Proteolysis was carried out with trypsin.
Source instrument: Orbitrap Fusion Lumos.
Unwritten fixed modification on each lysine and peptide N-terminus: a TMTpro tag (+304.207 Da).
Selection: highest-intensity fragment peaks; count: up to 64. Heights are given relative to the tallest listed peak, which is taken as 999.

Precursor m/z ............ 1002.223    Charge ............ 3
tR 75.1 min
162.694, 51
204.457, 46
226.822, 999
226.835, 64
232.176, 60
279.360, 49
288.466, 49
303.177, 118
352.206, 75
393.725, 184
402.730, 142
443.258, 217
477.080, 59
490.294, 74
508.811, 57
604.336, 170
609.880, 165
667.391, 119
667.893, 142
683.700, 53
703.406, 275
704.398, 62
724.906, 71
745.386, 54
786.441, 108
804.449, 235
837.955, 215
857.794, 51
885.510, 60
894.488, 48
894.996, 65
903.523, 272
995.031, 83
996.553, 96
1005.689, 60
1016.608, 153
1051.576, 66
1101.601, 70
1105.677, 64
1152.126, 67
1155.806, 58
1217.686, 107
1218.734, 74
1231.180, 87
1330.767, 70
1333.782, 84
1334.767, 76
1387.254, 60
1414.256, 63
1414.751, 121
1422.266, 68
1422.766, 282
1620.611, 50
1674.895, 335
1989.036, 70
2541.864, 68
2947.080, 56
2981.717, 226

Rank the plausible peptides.
GQNVTVISNLPEDDIKQLEQR (prob. 0.99)

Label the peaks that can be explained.
303.177 is y2, 1105.677 is y6, 1218.734 is y7, 609.880 is y7^2, 1333.782 is y8, 667.391 is y8^2, 724.906 is y9^2, 1674.895 is y11, 837.955 is y11^2, 894.488 is y12^2, 1989.036 is y14, 995.031 is y14^2, 1051.576 is y15^2, 490.294 is b2, 604.336 is b3, 703.406 is b4, 804.449 is b5, 903.523 is b6, 1016.608 is b7, 1217.686 is b9, 1330.767 is b10, 786.441 is b5-H2O, 885.510 is b6-H2O, 996.553 is prec-NH3^3, 667.893 is y8^2 iso1, 894.996 is y12^2 iso1

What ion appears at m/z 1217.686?
The peak at m/z 1217.686 belongs to b9, i.e. the first 9 residues (GQNVTVISN), charge 1+.

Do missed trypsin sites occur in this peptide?
It contains 1, located after K16.